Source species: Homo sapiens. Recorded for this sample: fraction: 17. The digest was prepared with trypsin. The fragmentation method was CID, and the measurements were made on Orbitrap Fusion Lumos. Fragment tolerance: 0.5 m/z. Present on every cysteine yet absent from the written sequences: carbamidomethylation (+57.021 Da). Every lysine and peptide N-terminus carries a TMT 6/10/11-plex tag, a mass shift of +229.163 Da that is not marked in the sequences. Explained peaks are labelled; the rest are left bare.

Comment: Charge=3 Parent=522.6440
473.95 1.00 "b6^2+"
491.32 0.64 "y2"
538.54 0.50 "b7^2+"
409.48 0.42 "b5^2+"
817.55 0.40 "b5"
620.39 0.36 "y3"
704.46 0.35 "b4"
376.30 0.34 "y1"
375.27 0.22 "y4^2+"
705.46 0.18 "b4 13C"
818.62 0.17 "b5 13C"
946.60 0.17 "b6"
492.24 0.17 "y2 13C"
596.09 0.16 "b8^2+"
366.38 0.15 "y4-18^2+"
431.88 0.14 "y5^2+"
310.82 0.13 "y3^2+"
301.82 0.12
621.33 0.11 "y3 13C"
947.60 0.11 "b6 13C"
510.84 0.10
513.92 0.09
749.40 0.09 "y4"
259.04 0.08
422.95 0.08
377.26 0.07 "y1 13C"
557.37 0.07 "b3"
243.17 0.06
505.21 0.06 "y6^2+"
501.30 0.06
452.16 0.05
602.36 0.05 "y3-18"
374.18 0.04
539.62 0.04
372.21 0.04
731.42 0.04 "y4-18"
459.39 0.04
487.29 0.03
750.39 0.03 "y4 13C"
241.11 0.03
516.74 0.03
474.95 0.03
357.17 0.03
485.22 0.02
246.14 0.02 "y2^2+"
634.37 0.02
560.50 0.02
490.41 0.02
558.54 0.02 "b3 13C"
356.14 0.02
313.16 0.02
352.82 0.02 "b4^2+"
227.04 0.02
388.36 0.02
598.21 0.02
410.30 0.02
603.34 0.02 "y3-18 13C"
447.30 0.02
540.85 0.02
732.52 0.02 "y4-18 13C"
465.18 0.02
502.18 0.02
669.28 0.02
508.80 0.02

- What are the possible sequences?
  ITLFLEEDK (prob. 0.99)

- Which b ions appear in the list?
  b3, b4, b5, b6, b7 and b8.

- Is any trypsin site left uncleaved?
  Missed cleavages: none.

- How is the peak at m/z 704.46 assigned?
  It is b4 at m/z 704.46: the first 4 residues (ITLF), charge 1+.

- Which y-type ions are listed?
  y1, y2, y3, y4, y5 and y6.